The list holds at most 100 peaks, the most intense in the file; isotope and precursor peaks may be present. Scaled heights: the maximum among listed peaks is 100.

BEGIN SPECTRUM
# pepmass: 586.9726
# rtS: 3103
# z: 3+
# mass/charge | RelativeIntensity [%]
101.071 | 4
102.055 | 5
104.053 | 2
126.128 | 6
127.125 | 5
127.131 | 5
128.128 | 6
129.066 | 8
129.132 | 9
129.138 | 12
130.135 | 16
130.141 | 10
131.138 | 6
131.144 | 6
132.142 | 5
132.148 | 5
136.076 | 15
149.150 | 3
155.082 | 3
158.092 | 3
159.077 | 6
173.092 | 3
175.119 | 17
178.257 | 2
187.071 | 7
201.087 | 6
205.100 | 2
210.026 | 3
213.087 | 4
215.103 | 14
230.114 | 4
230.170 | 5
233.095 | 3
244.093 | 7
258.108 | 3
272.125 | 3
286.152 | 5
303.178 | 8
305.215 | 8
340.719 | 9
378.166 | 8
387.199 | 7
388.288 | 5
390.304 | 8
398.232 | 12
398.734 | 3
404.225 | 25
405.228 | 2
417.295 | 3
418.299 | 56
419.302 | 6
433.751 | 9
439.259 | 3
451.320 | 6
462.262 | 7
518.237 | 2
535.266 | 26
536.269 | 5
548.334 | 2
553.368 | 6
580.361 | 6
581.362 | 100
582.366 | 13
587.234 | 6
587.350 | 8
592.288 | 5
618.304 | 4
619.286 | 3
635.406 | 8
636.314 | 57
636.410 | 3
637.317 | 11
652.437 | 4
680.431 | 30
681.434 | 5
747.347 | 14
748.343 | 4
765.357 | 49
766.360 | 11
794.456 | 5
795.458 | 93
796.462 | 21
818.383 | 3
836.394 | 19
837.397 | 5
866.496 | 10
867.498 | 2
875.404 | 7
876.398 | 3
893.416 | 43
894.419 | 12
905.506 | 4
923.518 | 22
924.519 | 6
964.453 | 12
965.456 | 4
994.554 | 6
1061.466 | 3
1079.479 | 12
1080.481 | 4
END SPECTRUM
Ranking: {"(+304.21)-LYVDAGAETMTQR": "99%"}
Elemental formula: C69[13C]7H124N18[15N]2O25S
Calculated monoisotopic mass: 1757.8943 Da
Precursor mass error: +1.0 ppm
Explained intensity: 89%
Source protein: Adenylate kinase isoenzyme 1 (Ak1, Q9R0Y5)
Organism: Mus musculus
Observed mass: 1757.896 Da
Termini: one end was not made by the enzyme
Residues whose order the peaks leave open: none
Assignments:
175.119  y1+
303.178  y2+
404.225  y3+
535.266  y4+
636.314  y5+
765.357  y6+
836.394  y7+
893.416  y8+
964.453  y9+
1079.479  y10+
418.299  b1+
581.362  b2+
680.431  b3+
795.458  b4+
866.496  b5+
923.518  b6+
994.554  b7+
158.092  y1-NH3+
286.152  y2-NH3+
387.199  y3-NH3+
518.237  y4-NH3+
618.304  y5-H2O+
619.286  y5-NH3+
747.347  y6-H2O+
818.383  y7-H2O+
875.404  y8-H2O+
1061.466  y10-H2O+
905.506  b6-H2O+
390.304  a1+
553.368  a2+
652.437  a3+
129.066  int AG
159.077  int DA-CO
173.092  int AE-CO
187.071  int DA
201.087  int AE
205.100  int TM-CO
215.103  int VD
230.114  int TQ
233.095  int TM
244.093  int DAG
258.108  int GAE
378.166  int YVD
101.071  immonium Q
102.055  immonium E
104.053  immonium M
136.076  immonium Y
305.215  tag ion
126.128  reporter ion
127.125  reporter ion
127.131  reporter ion
128.128  reporter ion
129.132  reporter ion
129.138  reporter ion
130.135  reporter ion
130.141  reporter ion
131.138  reporter ion
131.144  reporter ion
132.142  reporter ion
132.148  reporter ion
405.228  y3+ 13C
419.302  b1+ 13C
536.269  y4+ 13C
582.366  b2+ 13C
637.317  y5+ 13C
681.434  b3+ 13C
748.343  y6-H2O+ 13C
766.360  y6+ 13C
796.462  b4+ 13C
837.397  y7+ 13C
867.498  b5+ 13C
894.419  y8+ 13C
924.519  b6+ 13C
965.456  y9+ 13C
1080.481  y10+ 13C

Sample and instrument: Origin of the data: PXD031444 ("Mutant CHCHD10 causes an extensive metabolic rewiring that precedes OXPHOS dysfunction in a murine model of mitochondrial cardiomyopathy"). Derived from Mus musculus. The protein sample was treated with trypsin for digestion. Tandem mass spectra were obtained on Orbitrap Fusion Lumos by means of HCD fragmentation.